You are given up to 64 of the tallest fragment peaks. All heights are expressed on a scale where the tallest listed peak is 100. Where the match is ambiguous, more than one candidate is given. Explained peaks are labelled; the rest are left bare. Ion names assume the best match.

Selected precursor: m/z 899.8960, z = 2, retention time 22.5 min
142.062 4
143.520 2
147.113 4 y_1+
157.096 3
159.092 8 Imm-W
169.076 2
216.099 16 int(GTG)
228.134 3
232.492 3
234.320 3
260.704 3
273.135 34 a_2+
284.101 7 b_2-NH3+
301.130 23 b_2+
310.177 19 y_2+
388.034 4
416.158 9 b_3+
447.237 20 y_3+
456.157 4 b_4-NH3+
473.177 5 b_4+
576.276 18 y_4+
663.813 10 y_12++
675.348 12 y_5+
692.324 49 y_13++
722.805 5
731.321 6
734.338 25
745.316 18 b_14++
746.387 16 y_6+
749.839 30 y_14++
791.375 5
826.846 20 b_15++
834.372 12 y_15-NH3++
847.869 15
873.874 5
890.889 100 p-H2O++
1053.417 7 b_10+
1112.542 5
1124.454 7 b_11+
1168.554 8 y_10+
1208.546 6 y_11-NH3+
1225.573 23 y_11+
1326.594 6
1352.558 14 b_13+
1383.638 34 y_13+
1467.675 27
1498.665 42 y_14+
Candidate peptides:
1) NWDGTGGNNHAVEHYK | confident
Mods: none
Matched intensity: 82%
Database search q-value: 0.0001
Residues whose order the peaks leave open: N1-W2, G7-H10

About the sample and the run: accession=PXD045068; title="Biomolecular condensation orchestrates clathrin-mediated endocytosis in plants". Species sampled: Arabidopsis thaliana. PSB-D Arabidopsis cell suspension cultures expressing AtEH1-linker-TurboID; biotinylated proteins streptavidin-enriched and digested; LC-MS/MS on Q Exactive; Mascot search; enrichment scored against unrelated-bait TurboID datasets. Sample details: strain: PSB-D; material: cell suspension culture. The enzyme used for digestion was trypsin. Note that the instrument was Q Exactive.